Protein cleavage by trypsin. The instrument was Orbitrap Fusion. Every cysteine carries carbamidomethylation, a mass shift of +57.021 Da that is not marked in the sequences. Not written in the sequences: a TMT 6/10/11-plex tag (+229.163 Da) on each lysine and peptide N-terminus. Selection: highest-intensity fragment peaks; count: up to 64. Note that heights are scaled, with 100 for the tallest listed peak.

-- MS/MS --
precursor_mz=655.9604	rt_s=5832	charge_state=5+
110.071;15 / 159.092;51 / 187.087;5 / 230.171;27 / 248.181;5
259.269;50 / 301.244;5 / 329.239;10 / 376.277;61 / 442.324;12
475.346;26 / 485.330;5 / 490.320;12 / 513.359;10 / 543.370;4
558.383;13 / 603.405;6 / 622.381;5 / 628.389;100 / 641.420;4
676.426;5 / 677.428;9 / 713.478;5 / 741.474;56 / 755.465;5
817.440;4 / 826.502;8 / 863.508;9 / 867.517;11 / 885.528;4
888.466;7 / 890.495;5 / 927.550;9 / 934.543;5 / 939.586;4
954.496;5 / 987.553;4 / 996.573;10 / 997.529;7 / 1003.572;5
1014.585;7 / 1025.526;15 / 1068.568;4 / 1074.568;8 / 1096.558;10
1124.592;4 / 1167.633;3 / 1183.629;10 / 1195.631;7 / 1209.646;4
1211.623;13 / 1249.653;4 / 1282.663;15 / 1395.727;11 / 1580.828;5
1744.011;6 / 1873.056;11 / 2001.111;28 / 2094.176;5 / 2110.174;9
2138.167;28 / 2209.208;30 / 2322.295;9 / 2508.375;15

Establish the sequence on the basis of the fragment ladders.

Neutral mass 3274.766 Da (precursor m/z 655.9604, 5+).

y ions in order from the C-terminus, measured from water plus a proton (19.018):
y1 376.277: +357.259 = K(+229.16)
y2 475.346: +99.069 = V
y3 622.381: +147.035 = M(+15.99)
y? 954.496: +332.115 = a stretch that the mass alone does not identify
Final y -> MH+: 2321.28 = a stretch that the mass alone does not identify

The b ions, taken from the N-terminus, build up from a proton (1.007):
b1 329.239: +328.232 = V with the terminal +229.16
b2 442.324: +113.085 = L/I
b3 513.359: +71.035 = A
b4 628.389: +115.030 = D
b5 741.474: +113.085 = L/I
b6 927.550: +186.076 = W
b7 1014.585: +87.035 = S
b? 1744.011: +729.426 = a stretch that the mass alone does not identify
b? 1873.056: +129.045 = E
b? 2001.111: +128.055 = Q
b? 2138.167: +137.056 = H
b? 2209.208: +71.041 = A
b? 2322.295: +113.087 = L/I

These singly charged ions give only part of the sequence: VLADLWS[729.426 Da]EQHAL[332.115 Da]M[Oxidation]VK. L stands for leucine or isoleucine, which have the same mass.

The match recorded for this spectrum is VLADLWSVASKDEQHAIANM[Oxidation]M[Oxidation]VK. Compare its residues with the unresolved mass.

The gap of 729.426 is VASK[TMT6plex]D, calculated 729.422.
The gap of 332.115 is ANM[Oxidation], calculated 332.115.
Total: 3274.766 Da calculated, 3274.766 Da from the precursor.

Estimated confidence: firm
Identified fragments: 110.071 -> imm. H | 159.092 -> imm. W | 230.171 -> tag ion | 301.244 -> a1 | 329.239 -> b1 | 376.277 -> y1 | 442.324 -> b2 | 475.346 -> y2 | 513.359 -> b3 | 558.383 -> y3-64 | 622.381 -> y3 | 628.389 -> b4 | 713.478 -> a5 | 741.474 -> b5 | 863.508 -> b12-18(2+) | 890.495 -> y6-64 | 927.550 -> b6 | 954.496 -> y6 | 996.573 -> b7-18 | 1014.585 -> b7 | 1744.011 -> b12 | 1873.056 -> b13 | 2001.111 -> b14 | 2110.174 -> a15 | 2138.167 -> b15 | 2209.208 -> b16 | 2322.295 -> b17